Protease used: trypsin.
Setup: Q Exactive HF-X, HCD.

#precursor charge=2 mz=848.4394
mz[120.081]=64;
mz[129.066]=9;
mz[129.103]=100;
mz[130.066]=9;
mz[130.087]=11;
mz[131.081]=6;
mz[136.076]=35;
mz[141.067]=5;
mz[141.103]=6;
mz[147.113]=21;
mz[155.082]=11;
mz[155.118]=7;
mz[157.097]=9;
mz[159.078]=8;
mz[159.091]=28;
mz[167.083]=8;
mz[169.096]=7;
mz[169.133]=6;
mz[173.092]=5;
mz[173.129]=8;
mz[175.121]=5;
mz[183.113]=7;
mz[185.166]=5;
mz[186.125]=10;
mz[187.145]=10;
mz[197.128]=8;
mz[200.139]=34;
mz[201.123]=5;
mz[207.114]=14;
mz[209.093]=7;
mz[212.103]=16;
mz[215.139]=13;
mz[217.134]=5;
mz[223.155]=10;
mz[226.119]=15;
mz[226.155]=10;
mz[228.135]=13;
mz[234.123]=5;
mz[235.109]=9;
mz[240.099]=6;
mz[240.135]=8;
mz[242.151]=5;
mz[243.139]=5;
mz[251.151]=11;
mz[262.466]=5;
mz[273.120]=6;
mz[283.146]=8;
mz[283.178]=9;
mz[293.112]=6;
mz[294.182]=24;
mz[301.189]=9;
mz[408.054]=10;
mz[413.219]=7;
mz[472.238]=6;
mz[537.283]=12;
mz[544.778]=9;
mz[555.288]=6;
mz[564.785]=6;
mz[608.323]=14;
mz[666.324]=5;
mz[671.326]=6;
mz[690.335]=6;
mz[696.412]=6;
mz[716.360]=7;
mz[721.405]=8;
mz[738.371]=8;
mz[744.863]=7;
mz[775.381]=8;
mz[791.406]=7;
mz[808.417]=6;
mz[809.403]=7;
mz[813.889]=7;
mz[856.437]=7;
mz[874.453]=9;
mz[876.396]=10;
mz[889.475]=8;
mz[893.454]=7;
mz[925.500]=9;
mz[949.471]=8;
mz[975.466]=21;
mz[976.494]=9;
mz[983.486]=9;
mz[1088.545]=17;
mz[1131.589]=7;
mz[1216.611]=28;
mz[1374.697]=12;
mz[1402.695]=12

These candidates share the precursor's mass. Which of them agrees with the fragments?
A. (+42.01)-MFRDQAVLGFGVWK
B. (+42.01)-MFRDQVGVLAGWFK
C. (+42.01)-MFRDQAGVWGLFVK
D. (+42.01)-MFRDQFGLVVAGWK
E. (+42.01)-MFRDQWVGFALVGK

B fits best.

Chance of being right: 99%
Peaks accounted for: y(1)-H2O = 129.103 | imm. F = 120.081 | imm. W = 159.091 | b(11) = 1216.611 | y(2) = 294.182 | y(1) = 147.113 | b(8) = 975.466 | b(9) = 1088.545 | y(5) = 608.323 | y(4) = 537.283 | b(12) = 1402.695 | a(12) = 1374.697 | y(1)-NH3 = 130.087 | b(7) = 876.396 | b(9)^2+ = 544.778 | b(13)^2+ = 775.381 | y(6) = 721.405 | int(LAG) = 242.151